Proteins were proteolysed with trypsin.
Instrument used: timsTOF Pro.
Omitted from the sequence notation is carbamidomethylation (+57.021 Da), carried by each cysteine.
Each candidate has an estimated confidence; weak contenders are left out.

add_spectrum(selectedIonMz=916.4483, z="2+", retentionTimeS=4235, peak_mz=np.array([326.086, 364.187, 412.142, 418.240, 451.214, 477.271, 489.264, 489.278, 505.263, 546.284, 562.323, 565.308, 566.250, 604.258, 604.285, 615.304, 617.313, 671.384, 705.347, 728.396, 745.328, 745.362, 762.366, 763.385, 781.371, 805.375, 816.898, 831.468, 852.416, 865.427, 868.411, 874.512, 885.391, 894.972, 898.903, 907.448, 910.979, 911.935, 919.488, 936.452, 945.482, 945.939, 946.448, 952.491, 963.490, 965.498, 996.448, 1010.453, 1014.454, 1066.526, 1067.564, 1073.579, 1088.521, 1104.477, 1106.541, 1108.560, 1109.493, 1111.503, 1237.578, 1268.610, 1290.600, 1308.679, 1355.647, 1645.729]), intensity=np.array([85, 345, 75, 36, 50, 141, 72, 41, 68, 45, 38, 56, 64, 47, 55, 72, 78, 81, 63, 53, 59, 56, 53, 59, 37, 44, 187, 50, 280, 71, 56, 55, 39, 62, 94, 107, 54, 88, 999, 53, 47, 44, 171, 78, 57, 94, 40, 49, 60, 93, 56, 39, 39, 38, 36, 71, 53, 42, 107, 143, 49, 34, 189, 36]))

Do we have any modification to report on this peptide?
Modifications to report: none.

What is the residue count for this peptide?
Residue count: 16.

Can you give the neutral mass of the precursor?
Multiplying (m/z − 1.00728) by 2 gives a neutral mass of 1830.882 Da.

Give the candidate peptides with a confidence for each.
SIYISSDTIFTDDVQK (99%)

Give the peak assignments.
y4: 489.264
y5: 604.285
y6: 705.347
y7: 852.416
y8: 965.498
y9: 1066.526
y11: 1268.610
y12: 1355.647
b3: 364.187
b4: 477.271
b5-H2O: 546.284
p-H2O^2: 907.448

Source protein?
L-ascorbate metabolism protein UlaG, beta-lactamase superfamily (SAMN05444388_102549, A0A1M5JJX9), residues 154 to 169; the same sequence is also encoded elsewhere (other genes: 1).

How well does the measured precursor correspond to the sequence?
Taking 916.4516 as the calculated m/z, the error equals -3.6 ppm.

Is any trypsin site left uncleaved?
Zero missed sites.

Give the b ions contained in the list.
b3 and b4.